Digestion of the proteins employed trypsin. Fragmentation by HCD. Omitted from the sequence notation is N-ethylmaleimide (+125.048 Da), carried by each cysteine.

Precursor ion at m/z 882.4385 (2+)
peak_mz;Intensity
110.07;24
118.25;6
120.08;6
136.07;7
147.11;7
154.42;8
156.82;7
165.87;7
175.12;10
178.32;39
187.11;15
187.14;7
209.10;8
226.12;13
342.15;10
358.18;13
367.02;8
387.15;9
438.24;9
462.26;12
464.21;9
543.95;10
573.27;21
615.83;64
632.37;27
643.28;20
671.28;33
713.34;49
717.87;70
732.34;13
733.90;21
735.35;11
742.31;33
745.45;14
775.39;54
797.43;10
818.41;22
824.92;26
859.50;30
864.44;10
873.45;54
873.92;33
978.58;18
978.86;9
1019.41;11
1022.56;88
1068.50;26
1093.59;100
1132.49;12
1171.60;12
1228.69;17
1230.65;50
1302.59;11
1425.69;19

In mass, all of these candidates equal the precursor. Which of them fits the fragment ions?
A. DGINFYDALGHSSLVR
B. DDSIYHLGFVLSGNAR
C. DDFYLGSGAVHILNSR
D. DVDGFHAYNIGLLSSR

Option D, DVDGFHAYNIGLLSSR. Compare the matched b and y ions: 2 for A, 2 for B, 2 for C and 18 for D.

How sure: 99%
Annotation: 110.07 -> immonium H, 120.08 -> immonium F, 136.07 -> immonium Y, 175.12 -> y1, 187.11 -> a2, 209.10 -> internal-HA, 342.15 -> internal-GFH, 387.15 -> b4, 462.26 -> y4, 615.83 -> y11^2+, 632.37 -> y6, 643.28 -> b12-NH3^2+, 671.28 -> b6, 717.87 -> y13^2+, 742.31 -> b7, 745.45 -> y7, 775.39 -> y14^2+, 824.92 -> y15^2+, 859.50 -> y8, 873.92 -> precursor-NH3^2+, 1019.41 -> b9, 1022.56 -> y9, 1093.59 -> y10, 1132.49 -> b10, 1230.65 -> y11, 1302.59 -> b12